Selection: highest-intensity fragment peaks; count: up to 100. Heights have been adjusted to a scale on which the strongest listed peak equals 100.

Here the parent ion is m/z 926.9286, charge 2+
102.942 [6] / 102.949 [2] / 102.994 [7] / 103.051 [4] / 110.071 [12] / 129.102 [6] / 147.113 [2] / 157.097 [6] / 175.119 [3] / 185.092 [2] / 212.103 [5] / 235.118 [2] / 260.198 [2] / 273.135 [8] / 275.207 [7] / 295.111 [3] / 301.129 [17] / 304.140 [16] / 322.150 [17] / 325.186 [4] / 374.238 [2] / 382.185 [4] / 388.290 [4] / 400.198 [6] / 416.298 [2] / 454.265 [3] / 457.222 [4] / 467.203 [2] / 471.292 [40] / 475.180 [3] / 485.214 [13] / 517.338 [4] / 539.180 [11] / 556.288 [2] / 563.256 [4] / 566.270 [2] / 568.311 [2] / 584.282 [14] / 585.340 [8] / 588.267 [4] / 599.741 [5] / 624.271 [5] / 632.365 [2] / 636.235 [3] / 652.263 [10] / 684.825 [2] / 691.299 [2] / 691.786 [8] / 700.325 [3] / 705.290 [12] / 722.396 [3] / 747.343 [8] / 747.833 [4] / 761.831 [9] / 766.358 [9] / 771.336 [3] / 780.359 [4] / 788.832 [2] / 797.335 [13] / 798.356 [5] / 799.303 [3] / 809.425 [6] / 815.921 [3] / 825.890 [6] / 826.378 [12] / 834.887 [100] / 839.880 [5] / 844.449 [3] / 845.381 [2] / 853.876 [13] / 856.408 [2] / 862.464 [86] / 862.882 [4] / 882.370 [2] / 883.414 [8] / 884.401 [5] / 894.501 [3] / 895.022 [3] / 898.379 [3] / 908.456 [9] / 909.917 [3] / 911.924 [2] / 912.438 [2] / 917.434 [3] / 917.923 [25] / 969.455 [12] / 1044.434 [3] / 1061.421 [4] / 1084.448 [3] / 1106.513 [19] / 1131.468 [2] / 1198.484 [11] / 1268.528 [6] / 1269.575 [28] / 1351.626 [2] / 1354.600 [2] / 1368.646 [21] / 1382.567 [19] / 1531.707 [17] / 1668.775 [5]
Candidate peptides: {"SPHYVYHC(cam)SHNPNLK": 0.99}
Mods: carbamidomethylation on C8; Formula: C82H117N25O23S; Calculated monoisotopic mass: 1851.8475 Da; Order not fixed by the main ion series: none
Peak identities:
Imm-H 110.071
y1-18 129.102
y1 147.113
a2 157.097
b2 185.092
int NP 212.103
int PH 235.118
y2 260.198
int HY-28 273.135
int HY 301.129
b3-18 304.140
b3 322.150
int PNL 325.186
y3 374.238
int HYV 400.198
y4-17 454.265
a4 457.222
b4-18 467.203
y4 471.292
b4 485.214
a5 556.288
b5-18 566.270
y5-17 568.311
b5 584.282
y5 585.340
y11^2 684.825
b11^2 691.786
y6 722.396
b6 747.343
y12^2 766.358
b13^2 797.335
y7 809.425
y13-18^2 825.890
y13-17^2 826.378
y13^2 834.887
b14^2 853.876
a7 856.408
y14^2 883.414
b7 884.401
prec-18^2 917.923
y8 969.455
b8 1044.434
y9 1106.513
b9 1131.468
b10 1268.528
y10 1269.575
y11-17 1351.626
y11 1368.646
b11 1382.567
y12 1531.707
y13 1668.775

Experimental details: Cleavage enzyme: trypsin. Setup: Orbitrap Exploris 480, HCD.